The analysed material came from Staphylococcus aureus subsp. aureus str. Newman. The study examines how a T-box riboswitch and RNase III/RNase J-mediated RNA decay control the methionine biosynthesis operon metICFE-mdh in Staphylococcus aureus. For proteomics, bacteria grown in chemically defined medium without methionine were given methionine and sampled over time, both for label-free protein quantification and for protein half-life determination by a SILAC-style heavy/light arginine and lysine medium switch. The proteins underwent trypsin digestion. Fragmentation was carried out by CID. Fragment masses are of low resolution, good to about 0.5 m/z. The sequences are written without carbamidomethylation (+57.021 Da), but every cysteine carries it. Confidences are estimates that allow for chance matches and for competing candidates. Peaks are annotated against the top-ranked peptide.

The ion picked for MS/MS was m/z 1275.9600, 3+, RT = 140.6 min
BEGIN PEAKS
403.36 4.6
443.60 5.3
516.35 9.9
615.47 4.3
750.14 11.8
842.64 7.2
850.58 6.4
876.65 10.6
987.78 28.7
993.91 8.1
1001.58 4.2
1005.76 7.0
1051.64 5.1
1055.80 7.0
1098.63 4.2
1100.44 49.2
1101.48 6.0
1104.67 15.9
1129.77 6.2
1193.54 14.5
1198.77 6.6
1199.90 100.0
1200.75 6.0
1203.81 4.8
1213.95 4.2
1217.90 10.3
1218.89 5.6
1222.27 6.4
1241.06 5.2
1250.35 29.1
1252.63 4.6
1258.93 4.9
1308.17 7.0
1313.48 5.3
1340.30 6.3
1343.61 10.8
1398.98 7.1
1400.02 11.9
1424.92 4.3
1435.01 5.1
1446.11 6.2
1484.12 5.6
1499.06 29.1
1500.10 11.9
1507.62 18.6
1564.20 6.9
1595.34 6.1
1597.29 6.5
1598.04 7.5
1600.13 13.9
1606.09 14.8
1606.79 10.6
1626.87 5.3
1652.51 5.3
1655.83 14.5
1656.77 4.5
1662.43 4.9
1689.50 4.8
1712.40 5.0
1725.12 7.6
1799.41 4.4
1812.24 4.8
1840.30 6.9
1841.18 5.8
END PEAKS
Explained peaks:
- 1001.58: y9
- 1129.77: y10 +K
- 987.78: y18++
- 1100.44: y20++ +PQ[Deamidated]
- 1222.27: y22++ +GW
- 1250.35: y23++ +G
- 1308.17: y24++ +D
- 1343.61: y25++ +A
- 1400.02: y26++ +L
- 1507.62: y28++ +SQ
- 1564.20: y29++ +L
- 1799.41: y33++
- 1199.90: y33+++
- 1626.87: b15
- 1662.43: b31++
- 1340.30: b25-H2O++
- 1193.54: y21++ or b11-H2O
- 1499.06: y28-H2O++ or y28-NH3++
Proposed peptides:
* EVPQNMLSQLADGGWPQ[Deamidated]PIVDAYGEKGGTPWLDQK [70%]
Neutral mass: 3824.858 Da